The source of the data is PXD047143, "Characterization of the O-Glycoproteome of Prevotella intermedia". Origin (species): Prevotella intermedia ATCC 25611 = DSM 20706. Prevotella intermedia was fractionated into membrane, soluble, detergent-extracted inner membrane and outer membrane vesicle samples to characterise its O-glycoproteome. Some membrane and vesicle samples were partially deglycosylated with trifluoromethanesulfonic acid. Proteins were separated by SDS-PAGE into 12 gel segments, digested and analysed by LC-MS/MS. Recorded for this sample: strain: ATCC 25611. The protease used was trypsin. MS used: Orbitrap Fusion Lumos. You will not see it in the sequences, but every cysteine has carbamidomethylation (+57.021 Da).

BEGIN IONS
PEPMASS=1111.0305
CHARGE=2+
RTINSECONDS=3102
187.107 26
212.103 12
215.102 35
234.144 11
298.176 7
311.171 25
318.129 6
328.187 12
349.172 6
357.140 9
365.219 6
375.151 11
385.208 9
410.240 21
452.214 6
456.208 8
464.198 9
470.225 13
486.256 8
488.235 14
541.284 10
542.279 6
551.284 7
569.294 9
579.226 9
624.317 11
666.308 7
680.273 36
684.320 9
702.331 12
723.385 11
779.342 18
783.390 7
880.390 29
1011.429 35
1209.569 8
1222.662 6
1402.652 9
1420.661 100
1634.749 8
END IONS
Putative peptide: DVLGTTDVPNVVMTVTDDDSK (0.99)
Explained intensity: 82%; Backbone bonds with an ion: 16 of 20; Neutral mass: 2220.046 Da; Termini: one end was not made by the enzyme; Stretches of unproven order: D1-V2, P9-N10, S20-K21
Assigned peaks: y13+ 1420.661, y6+ 680.273, y9+ 1011.429, b2+ 215.102, y8+ 880.390, a2+ 187.107, int(VPN) 311.171, int(VPNV) 410.240, y7+ 779.342, int(PN) 212.103, b3+ 328.187, b7+ 702.331, y2+ 234.144, int(GTTD) 375.151, int(PNVVM) 541.284, y5+ 579.226, y4+ 464.198, b7-H2O+ 684.320, y13-H2O+ 1402.652, b4+ 385.208, b6-H2O+ 569.294, y11+ 1209.569, b5+ 486.256, y15+ 1634.749, b8-H2O+ 783.390, int(TTD) 318.129, y3+ 349.172